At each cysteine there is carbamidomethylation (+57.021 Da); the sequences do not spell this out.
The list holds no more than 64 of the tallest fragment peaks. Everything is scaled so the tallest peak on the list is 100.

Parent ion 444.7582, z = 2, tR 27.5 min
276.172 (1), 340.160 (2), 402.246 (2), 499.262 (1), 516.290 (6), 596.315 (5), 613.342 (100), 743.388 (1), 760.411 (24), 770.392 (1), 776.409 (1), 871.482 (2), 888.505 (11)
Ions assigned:
ion	m/z
y5	613.34
y6	760.41
parent	888.51
y4	516.29
y5-NH3	596.32
internal PNQ	340.16
y3	402.25
y6-NH3	743.39
b2	276.17
y4-NH3	499.26
Best candidate: KFPNQVR
Probability correct: 99%
Modifications: none | Elemental formula: C40H65N13O10 | Monoisotopic mass: 887.4977 Da | Mass error: +4.6 ppm | Explained intensity: 97% | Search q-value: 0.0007 | Protein match: Internal (Core) protein (A0A6M4B765) | Precursor neutral mass: 887.502 Da | Residues the ladder does not order: Q5-R7

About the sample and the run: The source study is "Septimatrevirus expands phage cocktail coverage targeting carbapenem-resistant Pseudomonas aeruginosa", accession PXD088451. The proteins had been digested by trypsin. The instrument in this experiment was timsTOF HT.